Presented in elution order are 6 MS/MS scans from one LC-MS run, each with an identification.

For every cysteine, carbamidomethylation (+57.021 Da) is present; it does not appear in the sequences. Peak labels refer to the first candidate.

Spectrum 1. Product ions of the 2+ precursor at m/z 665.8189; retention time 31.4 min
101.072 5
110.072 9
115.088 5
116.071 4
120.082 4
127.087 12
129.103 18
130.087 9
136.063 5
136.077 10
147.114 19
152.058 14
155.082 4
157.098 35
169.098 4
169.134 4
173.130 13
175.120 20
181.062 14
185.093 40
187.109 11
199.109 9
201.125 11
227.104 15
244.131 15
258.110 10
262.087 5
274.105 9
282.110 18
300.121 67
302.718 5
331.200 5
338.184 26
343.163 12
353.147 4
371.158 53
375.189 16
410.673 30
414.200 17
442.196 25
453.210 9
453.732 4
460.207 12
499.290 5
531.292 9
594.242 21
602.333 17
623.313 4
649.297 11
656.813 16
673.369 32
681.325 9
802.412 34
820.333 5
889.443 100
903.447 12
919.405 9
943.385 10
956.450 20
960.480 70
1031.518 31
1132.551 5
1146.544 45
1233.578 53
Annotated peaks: y4 375.189, y5 +R 531.292, y6 +A 602.333, y7 +A 673.369, y8 +E 802.412, y9 +S 889.443, y10 +A 960.480, y11 +A 1031.518, y12 +D 1146.544, y13 +S 1233.578, b2 +PS 185.093, b3 +D 300.121, b4 +A 371.158, b5 +A 442.196, b10 956.450, b3-H2O 282.110, b4-H2O 353.147, a2 157.098, a4 343.163, a5 414.200, parent-H2O++ 656.813, int. PA 169.098, int. DAA 258.110, int. SDA 274.105
Match: PSDAASEAARPATS
Assignment confidence: high
Also possible: -
Elemental formula: C53H87N17O23
Calculated mass: 1329.6161 Da
Share of listed intensity explained: 64%

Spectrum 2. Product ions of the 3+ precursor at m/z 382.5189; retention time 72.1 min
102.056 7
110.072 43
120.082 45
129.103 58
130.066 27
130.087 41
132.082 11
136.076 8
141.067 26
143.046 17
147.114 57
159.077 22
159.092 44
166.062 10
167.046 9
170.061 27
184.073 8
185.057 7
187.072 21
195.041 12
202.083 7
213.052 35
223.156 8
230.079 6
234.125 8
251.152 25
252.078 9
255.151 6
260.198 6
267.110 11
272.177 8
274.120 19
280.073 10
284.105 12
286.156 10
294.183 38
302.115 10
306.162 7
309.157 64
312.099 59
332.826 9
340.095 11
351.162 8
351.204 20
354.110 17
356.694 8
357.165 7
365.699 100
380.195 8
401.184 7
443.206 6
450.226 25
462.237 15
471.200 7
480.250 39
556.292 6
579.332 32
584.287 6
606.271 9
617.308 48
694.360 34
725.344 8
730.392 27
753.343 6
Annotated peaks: y1 +K 147.114, y2 +F 294.183, y3 +G 351.204, y4 +E 480.250, y5 +H 617.308, y5++ 309.157, y6 +L 730.392, y6++ 365.699, y7+++ +W 306.162, b2 +ND 230.079, y1-H2O 129.103, y1-NH3 130.087, y4-H2O 462.237, y6-H2O++ 356.694, y7-NH3++ 450.226, b2-NH3 213.052, a2 202.083, int. EG-CO 159.077, int. EG 187.072, int. LH-CO 223.156, int. LH 251.152, int. HE 267.110, int. DW-CO 274.120, int. DW 302.115, int. LHE 380.195, int. HEGF 471.200, imm(E) 102.056, imm(H) 110.072, imm(F) 120.082, imm(W) 159.092
Match: NDWLHEGFK
Assignment confidence: high
Also possible: -
Elemental formula: C53H72N14O15
Calculated mass: 1144.5302 Da
Share of listed intensity explained: 66%

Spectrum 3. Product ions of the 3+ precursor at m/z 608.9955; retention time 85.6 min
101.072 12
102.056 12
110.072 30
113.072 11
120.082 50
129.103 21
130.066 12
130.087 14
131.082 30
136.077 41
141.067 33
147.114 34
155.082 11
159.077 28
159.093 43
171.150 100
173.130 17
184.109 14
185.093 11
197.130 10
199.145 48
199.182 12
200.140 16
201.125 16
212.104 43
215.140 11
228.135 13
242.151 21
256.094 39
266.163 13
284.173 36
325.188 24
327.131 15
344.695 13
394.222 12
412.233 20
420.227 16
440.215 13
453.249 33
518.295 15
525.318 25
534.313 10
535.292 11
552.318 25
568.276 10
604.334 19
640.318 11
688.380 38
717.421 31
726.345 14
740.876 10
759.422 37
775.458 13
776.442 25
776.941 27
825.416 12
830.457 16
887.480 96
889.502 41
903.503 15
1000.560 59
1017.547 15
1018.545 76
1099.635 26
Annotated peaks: y1 +K 147.114, y2 +H 284.173, y3 +Q 412.233, y4 +I 525.318, y5 +Y 688.380, y5++ 344.695, y6 +A 759.422, y7 +A 830.457, y8 +G 887.480, y9 +L 1000.560, y10 +V 1099.635, y14++ 776.442, b2 +AS 159.077, b7 726.345, b8 +V 825.416, y1-H2O 129.103, y1-NH3 130.087, y2-H2O 266.163, y3-H2O 394.222, b2-H2O 141.067, b3-H2O 256.094, a2 131.082, int. PN-CO 184.109, int. NL-CO 200.140, int. PN 212.104, int. NL 228.135, int. LQ 242.151, int. PNL 325.188, int. DPN 327.131, int. DPNL 440.215, int. PNLQ 453.249, int. PNLQV 552.318, imm(Q) 101.072, imm(H) 110.072, imm(Y) 136.077, y14++ M+1 776.941
Match: ASDPNLQVLGAAYIQHK
Assignment confidence: high
Also possible: -
Elemental formula: C81H129N23O25
Calculated mass: 1823.9530 Da
Share of listed intensity explained: 60%

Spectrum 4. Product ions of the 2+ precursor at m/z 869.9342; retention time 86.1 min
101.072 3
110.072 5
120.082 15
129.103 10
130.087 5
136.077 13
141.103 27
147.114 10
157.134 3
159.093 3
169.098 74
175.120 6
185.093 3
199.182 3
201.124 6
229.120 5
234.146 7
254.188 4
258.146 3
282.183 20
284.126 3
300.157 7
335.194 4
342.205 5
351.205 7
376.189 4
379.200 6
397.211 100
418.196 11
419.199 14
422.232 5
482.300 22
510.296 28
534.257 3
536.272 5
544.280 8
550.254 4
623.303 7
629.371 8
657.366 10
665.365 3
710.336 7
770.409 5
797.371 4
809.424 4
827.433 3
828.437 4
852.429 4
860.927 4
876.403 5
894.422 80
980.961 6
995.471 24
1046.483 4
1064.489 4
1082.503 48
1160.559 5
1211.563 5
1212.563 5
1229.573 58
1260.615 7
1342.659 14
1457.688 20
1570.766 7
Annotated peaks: y1 +K 147.114, y2 +S 234.146, y3 +T 335.194, y4 +S 422.232, y5 +N 536.272, y6 +S 623.303, y7 +S 710.336, y8 +S 797.371, y9 +P 894.422, y10 +T 995.471, y11 +S 1082.503, y12 +F 1229.573, y13 +I 1342.659, y14 +D 1457.688, y15 +I 1570.766, b2 +PA 169.098, b3 +I 282.183, b4 +D 397.211, b5 +I 510.296, b6 +F 657.366, y1-H2O 129.103, y1-NH3 130.087, y11-H2O 1064.489, y12-H2O 1211.563, b4-H2O 379.200, b8-H2O 827.433, a2 141.103, a3 254.188, a5 482.300, a6 629.371, parent-H2O++ 860.927, int. PS 185.093, int. ID-CO 201.124, int. ID 229.120, int. AID 300.157, int. IDI 342.205, int. DIF 376.189, imm(F) 120.082, y12-H2O M+1 1212.563
Match: PAIDIFSTPSSSNSTSK
Assignment confidence: high
Also possible: -
Elemental formula: C74H119N19O29
Calculated mass: 1737.8421 Da
Share of listed intensity explained: 83%

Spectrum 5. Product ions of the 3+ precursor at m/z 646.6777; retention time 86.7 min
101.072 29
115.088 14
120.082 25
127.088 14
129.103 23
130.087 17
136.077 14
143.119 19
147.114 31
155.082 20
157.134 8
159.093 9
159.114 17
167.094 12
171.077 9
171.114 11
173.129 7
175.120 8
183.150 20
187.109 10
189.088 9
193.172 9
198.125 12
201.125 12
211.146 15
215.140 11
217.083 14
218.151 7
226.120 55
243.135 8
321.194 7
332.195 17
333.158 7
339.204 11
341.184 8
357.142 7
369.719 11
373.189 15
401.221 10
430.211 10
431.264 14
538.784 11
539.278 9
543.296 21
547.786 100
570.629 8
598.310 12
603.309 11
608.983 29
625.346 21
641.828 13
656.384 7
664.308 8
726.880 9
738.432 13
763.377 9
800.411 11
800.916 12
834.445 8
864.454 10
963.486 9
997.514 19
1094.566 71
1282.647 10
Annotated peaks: y6 625.346, y7 +L 738.432, y7++ 369.719, y10 +GSD 997.514, y11 +P 1094.566, y11++ 547.786, y12++ +T 598.310, y13 +S 1282.647, y13++ 641.828, y15++ +GI 726.880, y16++ +F 800.411, y18+++ +PQ 608.983, b2 +LP 211.146, b3 +Q 339.204, b5 +FG 543.296, b6 +I 656.384, y2-NH3 187.109, y11-H2O++ 538.784, y11-NH3++ 539.278, b3-H2O 321.194, a2 183.150, int. PG-CO 127.088, int. GI-CO 143.119, int. PG 155.082, int. ST-H2O 171.077, int. GI 171.114, int. IS-CO 173.129, int. ST 189.088, int. PQ-CO 198.125, int. IS 201.125, int. PQ 226.120, int. QFG 333.158, int. PGSD 357.142, int. PQF 373.189, int. PQFG 430.211, imm(Q) 101.072, imm(F) 120.082, y16++ M+1 800.916
Match: LPQFGISTPGSDLHVNAKG
Assignment confidence: high
Also possible: -
Elemental formula: C86H136N24O27
Calculated mass: 1937.0007 Da
Share of listed intensity explained: 69%

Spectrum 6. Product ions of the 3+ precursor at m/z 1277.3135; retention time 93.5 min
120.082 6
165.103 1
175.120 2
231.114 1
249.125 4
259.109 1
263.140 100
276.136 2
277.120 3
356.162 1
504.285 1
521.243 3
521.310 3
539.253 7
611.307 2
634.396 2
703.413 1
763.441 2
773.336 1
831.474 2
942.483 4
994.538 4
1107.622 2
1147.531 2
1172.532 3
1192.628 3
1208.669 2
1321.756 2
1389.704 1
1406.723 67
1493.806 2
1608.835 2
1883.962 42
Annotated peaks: y1 +R 175.120, y6 703.413, y7 +Q 831.474, y8 +Y 994.538, y9 +L 1107.622, y10 +T 1208.669, y11 +L 1321.756, y13 +GD 1493.806, y14 +D 1608.835, y16 +FQ 1883.962, y16++ 942.483, b10 1147.531, imm(F) 120.082
Match: WQEGSLKASCLYGQLPKFQDGDLTLYQSNTILR
Assignment confidence: fairly high
Also possible: -
Elemental formula: C171H265N45O53S
Calculated mass: 3828.9145 Da
Share of listed intensity explained: 26%

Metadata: The origin of the sample is Homo sapiens. Conditions of this sample: material: saliva; clinical group: healthy; fraction: 5. Which fragmentation method? HCD.